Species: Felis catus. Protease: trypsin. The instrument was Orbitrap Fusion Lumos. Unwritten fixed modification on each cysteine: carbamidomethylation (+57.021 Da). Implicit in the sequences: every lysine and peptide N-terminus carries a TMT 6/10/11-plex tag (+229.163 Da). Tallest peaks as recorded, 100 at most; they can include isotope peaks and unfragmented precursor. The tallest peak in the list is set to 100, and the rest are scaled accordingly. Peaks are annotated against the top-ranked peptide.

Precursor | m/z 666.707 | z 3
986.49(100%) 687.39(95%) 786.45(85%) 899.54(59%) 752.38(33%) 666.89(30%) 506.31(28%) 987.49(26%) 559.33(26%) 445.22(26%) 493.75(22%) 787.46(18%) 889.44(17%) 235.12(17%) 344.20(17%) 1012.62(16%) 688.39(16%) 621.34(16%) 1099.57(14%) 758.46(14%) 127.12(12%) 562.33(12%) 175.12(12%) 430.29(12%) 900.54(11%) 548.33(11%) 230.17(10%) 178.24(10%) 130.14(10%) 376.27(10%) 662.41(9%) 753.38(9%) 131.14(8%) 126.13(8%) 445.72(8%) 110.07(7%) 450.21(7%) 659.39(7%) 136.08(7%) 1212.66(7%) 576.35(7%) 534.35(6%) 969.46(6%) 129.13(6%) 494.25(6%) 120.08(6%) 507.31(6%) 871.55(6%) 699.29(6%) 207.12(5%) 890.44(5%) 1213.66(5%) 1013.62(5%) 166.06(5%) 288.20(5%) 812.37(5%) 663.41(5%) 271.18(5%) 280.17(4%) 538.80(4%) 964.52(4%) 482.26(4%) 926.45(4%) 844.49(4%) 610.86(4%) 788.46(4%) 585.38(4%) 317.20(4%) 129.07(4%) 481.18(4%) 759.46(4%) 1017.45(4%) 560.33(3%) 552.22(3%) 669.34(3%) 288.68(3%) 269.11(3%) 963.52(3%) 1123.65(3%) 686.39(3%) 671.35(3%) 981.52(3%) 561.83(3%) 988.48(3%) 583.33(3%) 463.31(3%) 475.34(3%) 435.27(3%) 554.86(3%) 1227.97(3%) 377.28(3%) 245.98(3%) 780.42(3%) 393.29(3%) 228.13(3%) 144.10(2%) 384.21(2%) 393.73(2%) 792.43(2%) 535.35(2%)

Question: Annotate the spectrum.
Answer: 110.07 = imm H; 120.08 = imm F; 126.13 = reporter; 127.12 = reporter; 129.13 = reporter; 130.14 = reporter; 131.14 = reporter; 175.12 = y1; 207.12 = int. PH-CO; 228.13 = int. QV; 230.17 = tag ion; 235.12 = int. PH; 269.11 = int. HM; 271.18 = y2-NH3; 288.20 = y2; 317.20 = b1; 430.29 = b2; 435.27 = y3; 445.22 = y7++; 445.72 = y7++ 13C; 481.18 = int. PHMD; 493.75 = y8++; 494.25 = y8++ 13C; 506.31 = y4; 507.31 = y4 13C; 552.22 = int. PHMDA; 559.33 = b3; 560.33 = b3 13C; 621.34 = y5; 659.39 = a4; 687.39 = b4; 688.39 = b4 13C; 699.29 = int. PHMDAF; 752.38 = y6; 753.38 = y6 13C; 758.46 = a5; 759.46 = a5 13C; 786.45 = b5; 787.46 = b5 13C; 788.46 = b5 13C2; 871.55 = a6; 889.44 = y7; 890.44 = y7 13C; 899.54 = b6; 900.54 = b6 13C; 969.46 = y8-NH3; 986.49 = y8; 987.49 = y8 13C; 988.48 = y8 13C2; 1012.62 = b7; 1013.62 = b7 13C; 1099.57 = y9; 1212.66 = y10; 1213.66 = y10 13C

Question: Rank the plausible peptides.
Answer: SLEQVLLPHMDAFLR
Match probability: 99%

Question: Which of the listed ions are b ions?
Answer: b1, b2, b3, b4, b5, b6 and b7.

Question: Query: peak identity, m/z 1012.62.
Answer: The annotation at m/z 1012.62 is b7, which stands for the first 7 residues (SLEQVLL), charge 1+.